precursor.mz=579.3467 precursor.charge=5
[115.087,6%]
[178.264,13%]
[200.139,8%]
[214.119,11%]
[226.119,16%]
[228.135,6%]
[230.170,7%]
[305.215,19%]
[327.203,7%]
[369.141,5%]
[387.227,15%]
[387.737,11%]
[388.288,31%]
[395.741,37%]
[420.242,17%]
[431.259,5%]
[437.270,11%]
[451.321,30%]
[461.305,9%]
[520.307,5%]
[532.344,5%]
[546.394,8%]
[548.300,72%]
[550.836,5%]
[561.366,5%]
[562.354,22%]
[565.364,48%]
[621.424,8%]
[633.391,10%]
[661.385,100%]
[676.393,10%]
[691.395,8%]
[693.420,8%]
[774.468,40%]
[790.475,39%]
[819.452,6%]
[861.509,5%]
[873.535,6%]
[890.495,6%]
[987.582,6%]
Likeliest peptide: [TMTpro]-DQLIVNLLK[TMTpro]EEQAPQNK[TMTpro] (99%)
Mods: a TMTpro tag on the N-terminus, a TMTpro tag on K9 and a TMTpro tag on K17
Monoisotopic mass: 2891.6902 Da
Precursor error: +2.4 ppm
Intensity explained: 82%
Source protein: L-lactate dehydrogenase A chain (Ldha, P06151)
Protein positions: 6-22
Neutral mass: 2891.697 Da
Order taken from the database: L7-Q12
Annotated peaks:
ion	m/z
y1+	451.32
y2+	565.36
y3+	693.42
y4+	790.48
y4++	395.74
y5+	861.51
y5++	431.26
b1+	420.24
b2+	548.30
b3+	661.39
b4+	774.47
b5+	873.54
b6+	987.58
y3-NH3+	676.39
y4-NH3++	387.23
a2+	520.31
a3+	633.39
internal NL-CO	200.14
internal VN	214.12
internal PQ	226.12
internal NL	228.14
internal IVN	327.20
internal LK[TMTpro]	546.39
internal K[TMTpro]E	562.35
internal K[TMTpro]EE	691.40
internal K[TMTpro]EEQ	819.45
whole tag	305.22

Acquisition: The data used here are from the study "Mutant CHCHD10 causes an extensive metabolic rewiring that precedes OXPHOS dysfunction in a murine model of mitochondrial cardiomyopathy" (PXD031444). Source species: Mus musculus. Experimental condition: material: heart. Digestion was done with trypsin. For these measurements the instrument was Orbitrap Fusion Lumos and fragmentation was done by HCD.